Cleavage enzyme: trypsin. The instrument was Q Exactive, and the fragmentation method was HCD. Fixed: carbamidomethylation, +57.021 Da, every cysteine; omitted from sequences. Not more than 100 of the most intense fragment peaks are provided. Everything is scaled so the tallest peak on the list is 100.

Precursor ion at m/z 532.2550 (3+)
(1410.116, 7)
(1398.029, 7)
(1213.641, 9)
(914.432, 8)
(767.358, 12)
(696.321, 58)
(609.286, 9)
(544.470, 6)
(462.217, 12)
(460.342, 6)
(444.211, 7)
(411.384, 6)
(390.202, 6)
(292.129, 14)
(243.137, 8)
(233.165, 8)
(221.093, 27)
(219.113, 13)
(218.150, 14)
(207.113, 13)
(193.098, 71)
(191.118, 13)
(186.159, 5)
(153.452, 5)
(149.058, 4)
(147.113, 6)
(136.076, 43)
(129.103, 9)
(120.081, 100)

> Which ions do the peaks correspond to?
{"147.11": "y1 +K", "218.15": "y2 +A", "462.22": "y4 +ED", "609.29": "y5 +F", "696.32": "y6 +S", "767.36": "y7 +A", "914.43": "y8 +F", "221.09": "b2 +GY", "292.13": "b3 +A", "129.10": "y1-H2O", "444.21": "y4-H2O", "193.10": "a2", "191.12": "int AF-CO", "219.11": "int AF", "390.20": "int FIE", "120.08": "imm. F", "136.08": "imm. Y"}

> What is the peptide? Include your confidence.
GYAFIEFASFEDAK
Conf.: very high
Close rivals: none in contention